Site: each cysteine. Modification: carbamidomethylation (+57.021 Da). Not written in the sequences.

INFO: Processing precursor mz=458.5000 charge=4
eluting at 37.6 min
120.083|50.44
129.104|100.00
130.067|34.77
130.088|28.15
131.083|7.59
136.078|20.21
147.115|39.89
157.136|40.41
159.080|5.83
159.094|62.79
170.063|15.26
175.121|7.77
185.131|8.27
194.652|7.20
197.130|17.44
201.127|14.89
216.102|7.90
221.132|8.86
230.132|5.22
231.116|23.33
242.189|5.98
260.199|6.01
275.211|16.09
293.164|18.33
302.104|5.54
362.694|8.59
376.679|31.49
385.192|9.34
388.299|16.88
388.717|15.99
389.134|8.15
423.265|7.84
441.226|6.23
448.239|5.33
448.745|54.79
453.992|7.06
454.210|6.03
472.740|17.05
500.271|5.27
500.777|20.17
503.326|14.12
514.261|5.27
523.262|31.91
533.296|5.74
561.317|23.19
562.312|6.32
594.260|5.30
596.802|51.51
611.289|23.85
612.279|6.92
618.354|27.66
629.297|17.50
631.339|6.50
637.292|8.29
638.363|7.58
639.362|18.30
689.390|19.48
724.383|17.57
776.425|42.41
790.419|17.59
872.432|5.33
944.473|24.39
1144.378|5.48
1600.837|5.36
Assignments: y1 = 147.12, y2 = 275.21, y3 = 388.30, y3^2 = 194.65, y4 = 503.33, y5 = 618.35, y6 = 689.39, y7 = 776.43, y7^2 = 388.72, y1-H2O = 129.10, y1-NH3 = 130.09, y9-NH3^2 = 500.78, internal ADD = 302.10, internal SADD = 389.13, W immonium = 159.09
Putative peptide: KEKNQWQLSADDLKK (99%)
Modified residues: none; Matched intensity: 36%; Species: Homo sapiens; Neutral mass: 1829.971 Da; Residues whose order the peaks leave open: K1-L8

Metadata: In terms of species, the sample is from Homo sapiens. The technique used to fragment the peptides was HCD.